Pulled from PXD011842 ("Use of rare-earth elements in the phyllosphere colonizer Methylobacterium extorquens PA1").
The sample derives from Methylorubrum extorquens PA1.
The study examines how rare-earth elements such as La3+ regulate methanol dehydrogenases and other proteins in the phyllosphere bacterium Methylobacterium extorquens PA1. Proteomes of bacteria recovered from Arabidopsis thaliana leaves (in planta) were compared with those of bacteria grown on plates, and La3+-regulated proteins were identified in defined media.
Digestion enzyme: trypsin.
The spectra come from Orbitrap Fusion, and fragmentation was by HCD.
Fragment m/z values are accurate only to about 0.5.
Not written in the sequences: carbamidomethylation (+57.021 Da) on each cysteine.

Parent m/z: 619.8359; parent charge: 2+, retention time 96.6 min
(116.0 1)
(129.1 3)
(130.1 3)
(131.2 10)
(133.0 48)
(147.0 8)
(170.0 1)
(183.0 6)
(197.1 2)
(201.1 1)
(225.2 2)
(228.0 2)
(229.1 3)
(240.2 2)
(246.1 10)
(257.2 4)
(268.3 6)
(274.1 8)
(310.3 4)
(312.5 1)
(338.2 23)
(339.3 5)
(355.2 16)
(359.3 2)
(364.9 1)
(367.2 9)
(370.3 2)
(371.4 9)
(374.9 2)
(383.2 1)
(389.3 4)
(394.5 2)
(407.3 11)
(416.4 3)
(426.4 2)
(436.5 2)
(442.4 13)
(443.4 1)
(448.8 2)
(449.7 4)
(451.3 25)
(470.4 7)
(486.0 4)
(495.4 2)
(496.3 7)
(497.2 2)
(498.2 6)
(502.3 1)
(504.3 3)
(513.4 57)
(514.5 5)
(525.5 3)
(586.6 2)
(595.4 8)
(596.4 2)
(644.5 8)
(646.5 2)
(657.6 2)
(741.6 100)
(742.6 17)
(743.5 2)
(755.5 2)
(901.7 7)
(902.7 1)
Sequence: (-17.03)-QLLCPMPGLVK 0.99
Modified residues: cyclisation to pyroglutamate on the N-terminus
Elemental formula: C56H95N13O14S2
Precursor error: +0.8 ppm
Peak annotations: 129.1 [y1-H2O] | 147.0 [y1] | 225.2 [b2] | 246.1 [y2] | 310.3 [a3] | 338.2 [b3] | 359.3 [y3] | 371.4 [y7 2+] | 416.4 [y4] | 451.3 [y8 2+] | 470.4 [a4] | 496.3 [y5-NH3] | 497.2 [y5-NH3 isotope] | 498.2 [b4] | 513.4 [y5] | 514.5 [y5 isotope] | 595.4 [b5] | 596.4 [b5 isotope] | 644.5 [y6] | 741.6 [y7] | 742.6 [y7 isotope] | 901.7 [y8] | 902.7 [y8 isotope]